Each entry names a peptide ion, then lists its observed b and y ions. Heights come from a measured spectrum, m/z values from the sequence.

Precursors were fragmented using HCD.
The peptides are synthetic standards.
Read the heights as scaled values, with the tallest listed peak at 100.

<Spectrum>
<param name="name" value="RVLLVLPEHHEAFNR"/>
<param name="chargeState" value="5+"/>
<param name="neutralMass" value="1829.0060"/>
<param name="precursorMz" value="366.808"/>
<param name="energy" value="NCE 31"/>
<mzs>1136.523 1039.470 910.428 773.369 636.310 625.307 581.413 568.765 520.239 507.267 482.345 455.718 387.188 379.513 369.261 289.162 256.177 175.119</mzs>
<intensities>3.5 9.0 18.2 67.8 49.1 15.3 4.6 82.9 12.3 43.9 17.5 56.9 30.3 21.1 100.0 10.3 89.6 40.8</intensities>
<ion>"y9" "y8" "y7" "y6" "y5" "y10(2+)" "b5" "y9(2+)" "y8(2+)" "y4" "b4" "y7(2+)" "y6(2+)" "y9(3+)" "b3" "y2" "b2" "y1"</ion>
</Spectrum>

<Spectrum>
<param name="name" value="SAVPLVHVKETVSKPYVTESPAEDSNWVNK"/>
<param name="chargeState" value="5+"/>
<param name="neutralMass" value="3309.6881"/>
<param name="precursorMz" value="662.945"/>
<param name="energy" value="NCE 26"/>
<mzs>1159.538 1076.586 1062.485 1033.070 991.448 922.471 918.025 884.457 862.405 855.446 774.090 750.411 747.378 718.060 689.049 660.346 623.789 580.273 546.303 496.228 468.282 431.706 402.242 374.193 360.224 355.198 330.677 273.655 261.156 258.145 159.076 147.113 131.081</mzs>
<intensities>14.6 21.8 18.2 25.3 55.7 5.4 7.5 6.9 80.5 8.7 4.7 6.4 59.9 30.9 17.3 40.8 12.2 82.6 49.2 6.1 2.6 10.4 2.6 6.6 46.2 4.6 3.2 3.6 85.4 96.6 100.0 26.8 49.3</intensities>
<ion>"y10" "b20(2+)" "y9" "b19(2+)" "y8" "b26(3+)" "b17(2+)" "b25(3+)" "y7" "b24(3+)" "b22(3+)" "b21(3+)" "y6" "b20(3+)" "b19(3+)" "y5" "y11(2+)" "y10(2+)" "y4" "y8(2+)" "b5" "y7(2+)" "b8(2+)" "y6(2+)" "y3" "b4" "y5(2+)" "y4(2+)" "y2" "b3" "b2" "y1" "y2(2+)"</ion>
</Spectrum>

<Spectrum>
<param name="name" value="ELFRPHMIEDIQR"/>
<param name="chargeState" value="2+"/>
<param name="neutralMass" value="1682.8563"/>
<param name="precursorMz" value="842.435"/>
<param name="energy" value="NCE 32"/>
<mzs>1268.609 1138.567 777.914 634.808 569.787 546.303 531.289 416.262 243.134 175.119</mzs>
<intensities>61.2 73.4 27.6 27.9 15.1 37.9 24.9 100.0 15.4 65.3</intensities>
<ion>"b10" "y9" "y12(2+)" "b10(2+)" "y9(2+)" "b4" "y4" "y3" "b2" "y1"</ion>
</Spectrum>

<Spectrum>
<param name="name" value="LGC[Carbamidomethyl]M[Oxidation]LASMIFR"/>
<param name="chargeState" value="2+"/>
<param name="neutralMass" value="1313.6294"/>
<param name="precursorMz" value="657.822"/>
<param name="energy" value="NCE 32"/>
<mzs>1201.553 1144.531 984.501 880.373 837.465 749.332 724.381 662.300 653.344 601.280 591.263 572.769 566.312 492.754 478.179 435.271 331.143 322.187 175.119 171.113</mzs>
<intensities>11.2 3.7 26.0 1.4 66.1 0.8 100.0 1.6 61.8 2.6 3.0 17.0 14.5 3.9 12.1 10.6 22.1 14.4 10.2 3.8</intensities>
<ion>"y10" "y9" "y8" "b8" "y7" "b7" "y6" "b6" "y5" "y10(2+)" "b5" "y9(2+)" "y4" "y8(2+)" "b4" "y3" "b3" "y2" "y1" "b2"</ion>
</Spectrum>

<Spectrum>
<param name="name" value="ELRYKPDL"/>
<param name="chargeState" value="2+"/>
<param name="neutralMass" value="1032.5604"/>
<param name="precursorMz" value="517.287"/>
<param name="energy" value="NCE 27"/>
<mzs>902.473 791.441 690.393 635.340 562.298 472.277 452.766 451.740 399.235 396.224 394.227 344.182 247.129 132.102</mzs>
<intensities>2.8 4.0 81.7 3.2 3.9 3.7 62.6 100.0 4.3 5.6 16.2 59.7 2.7 3.1</intensities>
<ion>"b7" "y6" "b5" "y5" "b4" "y4" "y7(2+)" "b7(2+)" "b3" "y6(2+)" "b6(2+)" "y3" "y2" "y1"</ion>
</Spectrum>